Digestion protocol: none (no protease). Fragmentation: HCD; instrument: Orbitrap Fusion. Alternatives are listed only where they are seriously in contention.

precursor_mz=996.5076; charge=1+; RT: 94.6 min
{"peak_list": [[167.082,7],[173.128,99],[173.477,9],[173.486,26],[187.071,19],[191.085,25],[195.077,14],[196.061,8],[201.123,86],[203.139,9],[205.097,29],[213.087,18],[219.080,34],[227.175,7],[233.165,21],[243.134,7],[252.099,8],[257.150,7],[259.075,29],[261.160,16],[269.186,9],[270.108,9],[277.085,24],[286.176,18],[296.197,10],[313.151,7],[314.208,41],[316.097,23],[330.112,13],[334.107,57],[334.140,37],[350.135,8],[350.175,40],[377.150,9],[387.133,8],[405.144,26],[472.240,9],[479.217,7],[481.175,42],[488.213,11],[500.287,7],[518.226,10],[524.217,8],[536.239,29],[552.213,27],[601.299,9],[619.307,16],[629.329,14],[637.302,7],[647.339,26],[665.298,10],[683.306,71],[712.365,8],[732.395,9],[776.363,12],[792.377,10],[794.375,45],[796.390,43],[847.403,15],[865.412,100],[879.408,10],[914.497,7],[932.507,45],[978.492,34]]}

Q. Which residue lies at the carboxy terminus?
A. L/I, leucine or isoleucine.

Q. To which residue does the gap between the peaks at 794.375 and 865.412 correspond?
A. Delta = 71.037; match: alanine (A) (residue mass 71.037).

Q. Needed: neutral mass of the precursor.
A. Computed: 995.500 Da. Method: (m/z − 1.00728) × 1.

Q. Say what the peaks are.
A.
y2 203.139
y3 350.175
y4 479.217
y5 536.239
y6 683.306
y7 796.390
b2 201.123
b3 314.208
b6 647.339
b7 794.375
b8 865.412
y3-CH4SO 286.176
y5-CH4SO 472.240
y5-H2O 518.226
y6-CH4SO 619.307
y6-H2O 665.298
y7-CH4SO 732.395
b5-H2O 500.287
b6-H2O 629.329
b7-H2O 776.363
b8-H2O 847.403
a2 173.128
precursor-CH4SO 932.507
precursor-H2O 978.492
int(GE) 187.071
int(M[Oxidation]A-CO) 191.085
int(FG) 205.097
int(M[Oxidation]A) 219.080
int(LL) 227.175
int(LF-CO) 233.165
int(EM[Oxidation]-H2O) 259.075
int(LF) 261.160
int(EM[Oxidation]) 277.085
int(GEM[Oxidation]-H2O) 316.097
int(GEM[Oxidation]) 334.107
int(FGE) 334.140
int(GEM[Oxidation]A) 405.144
int(FGEM[Oxidation]) 481.175

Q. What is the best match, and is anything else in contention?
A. SLLFGEM[Oxidation]AL (99%)

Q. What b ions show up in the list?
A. b2, b3, b6, b7 and b8.

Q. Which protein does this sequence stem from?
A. Intermediate filament family orphan 2 (IFFO2, Q5TF58), residues 4 to 12.